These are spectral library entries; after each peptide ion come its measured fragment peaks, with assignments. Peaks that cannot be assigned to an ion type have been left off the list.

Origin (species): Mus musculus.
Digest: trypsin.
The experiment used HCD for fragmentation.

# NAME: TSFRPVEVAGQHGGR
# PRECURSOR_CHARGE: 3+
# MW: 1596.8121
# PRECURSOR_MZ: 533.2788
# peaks
161.092|130(a2)  289.162|270(y3)  306.154|204(y6^2+)  391.204|121(y8^2+)  426.222|501(y4)
554.276|176(y5)  611.301|653(y6)  682.342|485(y7)  748.899|188(y14^2+)  817.422|999(b7)
910.440|168(y9)  916.491|326(b8)  1044.545|198(b10)
How sure: 99%